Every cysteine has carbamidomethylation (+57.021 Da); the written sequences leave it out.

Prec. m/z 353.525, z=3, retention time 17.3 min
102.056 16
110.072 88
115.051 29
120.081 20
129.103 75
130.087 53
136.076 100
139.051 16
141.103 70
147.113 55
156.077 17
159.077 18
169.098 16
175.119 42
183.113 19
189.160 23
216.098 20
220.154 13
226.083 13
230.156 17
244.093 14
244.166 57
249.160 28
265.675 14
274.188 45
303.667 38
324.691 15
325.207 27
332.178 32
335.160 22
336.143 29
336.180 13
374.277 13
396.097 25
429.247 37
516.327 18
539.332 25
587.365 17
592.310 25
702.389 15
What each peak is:
- 175.119: y1
- 216.098: a2
- 226.083: b2-H2O
- 244.093: b2
- 265.675: y3++
- 702.389: y5
Sequence: QDLGDK[GG]LR (very likely)
Mods: a diglycine remnant of ubiquitin on K6
Elemental formula: C43H75N15O16
Matched intensity: 10%
Organism: Homo sapiens
Measured neutral mass: 1057.553 Da

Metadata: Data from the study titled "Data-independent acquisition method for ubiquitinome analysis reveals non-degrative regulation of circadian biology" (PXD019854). Material from Homo sapiens was analysed. Sample details: strain: U2OS; material: cells; treatment: MG132 (proteasome inhibitor); dose: 10 µM; time: 4 h; medium: DMEM with 10% fetal bovine serum; extract: diGly (K-ε-GG) antibody enrichment; fraction: pool P2. Digest: trypsin. Fragment spectra were generated by HCD and measured on Q Exactive.